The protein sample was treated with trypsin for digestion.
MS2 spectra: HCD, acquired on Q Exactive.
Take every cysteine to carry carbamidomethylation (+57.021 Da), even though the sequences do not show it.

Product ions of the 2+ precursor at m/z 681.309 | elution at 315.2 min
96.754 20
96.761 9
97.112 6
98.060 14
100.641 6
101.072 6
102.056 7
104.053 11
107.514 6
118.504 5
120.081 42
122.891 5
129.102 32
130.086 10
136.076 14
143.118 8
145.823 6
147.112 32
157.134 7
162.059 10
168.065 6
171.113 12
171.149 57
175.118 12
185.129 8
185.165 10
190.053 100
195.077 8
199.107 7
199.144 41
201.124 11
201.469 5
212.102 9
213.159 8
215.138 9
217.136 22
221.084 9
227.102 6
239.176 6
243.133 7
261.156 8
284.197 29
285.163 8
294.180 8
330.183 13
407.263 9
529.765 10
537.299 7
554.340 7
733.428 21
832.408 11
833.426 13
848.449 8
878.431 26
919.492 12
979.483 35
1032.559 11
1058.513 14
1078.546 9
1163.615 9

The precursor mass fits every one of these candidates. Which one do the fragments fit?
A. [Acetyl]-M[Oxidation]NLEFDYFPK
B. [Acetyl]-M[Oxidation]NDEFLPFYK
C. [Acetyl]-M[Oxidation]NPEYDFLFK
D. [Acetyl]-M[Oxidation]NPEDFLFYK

C, sequence [Acetyl]-M[Oxidation]NPEYDFLFK. Match counts for b and y ions: 4 for A, 4 for B, 8 for C and 5 for D.

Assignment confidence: 99%
Peak annotations: 147.112 = y1, 294.180 = y2, 407.263 = y3, 554.340 = y4, 832.408 = y6, 1058.513 = y8, 529.765 = y8^2, 190.053 = b1, 129.102 = y1-H2O, 130.086 = y1-NH3, 537.299 = y4-NH3, 162.059 = a1, 102.056 = E immonium, 104.053 = M immonium, 120.081 = F immonium, 136.076 = Y immonium